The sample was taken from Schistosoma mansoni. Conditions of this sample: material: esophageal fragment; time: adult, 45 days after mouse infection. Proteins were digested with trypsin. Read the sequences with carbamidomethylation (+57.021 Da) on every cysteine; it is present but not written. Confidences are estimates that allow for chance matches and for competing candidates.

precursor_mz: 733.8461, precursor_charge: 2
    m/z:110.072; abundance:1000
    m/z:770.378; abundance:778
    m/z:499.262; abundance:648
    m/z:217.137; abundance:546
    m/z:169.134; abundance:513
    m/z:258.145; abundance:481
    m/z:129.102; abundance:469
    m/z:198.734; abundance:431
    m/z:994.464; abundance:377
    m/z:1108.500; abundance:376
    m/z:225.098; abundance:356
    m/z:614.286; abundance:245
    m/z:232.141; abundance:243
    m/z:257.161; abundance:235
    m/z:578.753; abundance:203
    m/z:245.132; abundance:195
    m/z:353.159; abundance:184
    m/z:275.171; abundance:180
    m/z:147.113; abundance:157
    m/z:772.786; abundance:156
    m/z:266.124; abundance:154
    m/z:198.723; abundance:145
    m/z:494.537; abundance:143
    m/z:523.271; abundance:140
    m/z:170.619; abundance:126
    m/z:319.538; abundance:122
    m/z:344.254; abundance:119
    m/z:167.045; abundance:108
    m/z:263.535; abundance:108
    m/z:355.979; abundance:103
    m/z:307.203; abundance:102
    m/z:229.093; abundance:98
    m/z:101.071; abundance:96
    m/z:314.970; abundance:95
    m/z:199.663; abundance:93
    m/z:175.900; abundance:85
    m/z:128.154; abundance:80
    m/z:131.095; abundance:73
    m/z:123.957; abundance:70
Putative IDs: {"LMNNSHGVDSHQK": "99%"}
Modified residues: none
Elemental formula: C59H95N21O21S
Theoretical neutral mass: 1465.6732 Da
Precursor mass error: +3.0 ppm
Explained intensity: 67%
Cleavages seen: 8 of 12
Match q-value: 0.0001
From protein: Erythrocyte membrane protein, putative (A0A5K4F7L8)
Location: 574-586
Observed mass: 1465.678 Da
Residues the ladder does not order: L1-M2, S5-H6, G7-V8, S10-H11
Assigned peaks:
mz,ion
101.071,imm Q
110.072,imm H
129.102,y1-H2O
147.113,y1
217.137,a2
225.098,SH internal
229.093,NN internal
245.132,b2
257.161,y2-H2O
258.145,y2-NH3
266.124,HQ internal
275.171,y2
353.159,SHQ internal
499.262,y4
614.286,y5
770.378,y7
994.464,y9
1108.500,y10